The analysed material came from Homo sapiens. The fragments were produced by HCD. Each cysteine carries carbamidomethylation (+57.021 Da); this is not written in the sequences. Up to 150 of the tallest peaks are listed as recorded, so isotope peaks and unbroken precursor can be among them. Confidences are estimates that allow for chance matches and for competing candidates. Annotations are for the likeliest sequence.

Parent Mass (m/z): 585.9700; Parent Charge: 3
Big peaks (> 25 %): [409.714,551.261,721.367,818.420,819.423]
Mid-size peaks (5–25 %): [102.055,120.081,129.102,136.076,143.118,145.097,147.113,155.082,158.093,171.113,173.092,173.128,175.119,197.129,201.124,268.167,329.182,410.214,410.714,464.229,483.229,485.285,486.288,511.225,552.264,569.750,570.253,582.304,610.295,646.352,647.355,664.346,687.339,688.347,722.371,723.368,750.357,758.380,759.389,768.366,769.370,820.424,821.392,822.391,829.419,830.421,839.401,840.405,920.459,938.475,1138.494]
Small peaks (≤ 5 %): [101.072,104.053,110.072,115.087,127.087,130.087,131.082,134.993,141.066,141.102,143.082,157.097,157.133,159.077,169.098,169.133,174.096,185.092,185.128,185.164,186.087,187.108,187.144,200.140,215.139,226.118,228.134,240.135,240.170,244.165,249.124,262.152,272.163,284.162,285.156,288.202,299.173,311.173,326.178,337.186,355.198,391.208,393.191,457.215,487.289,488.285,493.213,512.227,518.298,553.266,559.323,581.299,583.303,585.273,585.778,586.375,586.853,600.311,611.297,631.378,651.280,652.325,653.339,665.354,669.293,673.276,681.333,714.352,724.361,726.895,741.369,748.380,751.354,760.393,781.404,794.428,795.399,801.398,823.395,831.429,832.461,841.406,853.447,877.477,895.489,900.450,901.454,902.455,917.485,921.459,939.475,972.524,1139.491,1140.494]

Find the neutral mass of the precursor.
Subtract 1.00728 from the m/z and multiply the result by 3: 1754.888 Da.

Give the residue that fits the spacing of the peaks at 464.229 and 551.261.
The two peaks differ by 87.032; this matches serine (S), residue mass 87.032.

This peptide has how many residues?
21 residues.

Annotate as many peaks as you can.
175.119 y1 +R
262.152 y2 +S
393.191 y3 +M
464.229 y4 +A
551.261 y5 +S
664.346 y6 +I
721.367 y7 +G
818.420 y8 +P
409.714 y8²⁺
917.485 y9 +V
714.352 y17²⁺
171.113 b2 +AV
228.134 b3 +G
329.182 b4 +T
768.366 b11
839.401 b12 +A
938.475 b13 +V
158.093 y1-NH3
801.398 y8-NH3
311.173 b4-H2O
750.357 b11-H2O
821.392 b12-H2O
920.459 b13-H2O
143.118 a2
200.140 a3
127.087 internal PG-CO
129.102 internal VG-CO
131.082 internal GT-CO
141.066 internal GT-H2O
155.082 internal PG
157.097 internal VG
159.077 internal GT
169.133 internal VP-CO
173.128 internal IS-CO
186.087 internal GGA
197.129 internal VP
201.124 internal IS
268.167 internal AVP
272.163 internal ISA
285.156 internal GGAV
355.198 internal VGTP
104.053 imm. M
410.214 y8²⁺+i
410.714 y8²⁺+2i
552.264 y5+i
553.266 y5+2i
665.354 y6+i
722.371 y7+i
723.368 y7+2i
751.354 b11-H2O+i
769.370 b11+i
819.423 y8+i
820.424 y8+2i
822.391 b12-H2O+i
823.395 b12-H2O+2i
840.405 b12+i
841.406 b12+2i
921.459 b13-H2O+i
939.475 b13+i

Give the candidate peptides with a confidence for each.
AVGTPGGGGGGAVPGISAMSR (prob. 90%)